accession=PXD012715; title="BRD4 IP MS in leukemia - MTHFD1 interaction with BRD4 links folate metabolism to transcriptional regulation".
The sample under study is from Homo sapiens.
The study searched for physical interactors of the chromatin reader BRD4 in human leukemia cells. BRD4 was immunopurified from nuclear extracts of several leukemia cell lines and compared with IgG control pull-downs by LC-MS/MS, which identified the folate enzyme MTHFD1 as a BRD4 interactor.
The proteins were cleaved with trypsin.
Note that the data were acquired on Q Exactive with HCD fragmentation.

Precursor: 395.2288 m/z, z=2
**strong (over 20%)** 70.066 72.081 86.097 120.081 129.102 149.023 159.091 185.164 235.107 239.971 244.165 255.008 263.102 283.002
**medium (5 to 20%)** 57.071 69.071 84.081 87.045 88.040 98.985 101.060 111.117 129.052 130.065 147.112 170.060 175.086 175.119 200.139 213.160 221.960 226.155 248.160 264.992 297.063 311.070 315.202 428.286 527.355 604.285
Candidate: DFVLAPK [99%]
Modified residues: none
Calculated mass: 788.4432 Da
Share of listed intensity explained: 61%
Backbone bonds with an ion: 5 of 6
Protein: Zinc finger and BTB domain-containing protein 3 (ZBTB3, Q9H5J0)
Order taken from the database: D1-F2
Assigned peaks: 70.066: immonium P, 72.081: immonium V, 84.081: immonium K-NH3, 86.097: immonium L/I, 88.040: a1, 120.081: immonium F, 129.102: y1-H2O, 147.112: y1, 185.164: int VL-CO, 213.160: int VL, 226.155: y2-H2O, 235.107: a2, 244.165: y2, 263.102: b2, 315.202: y3, 428.286: y4, 527.355: y5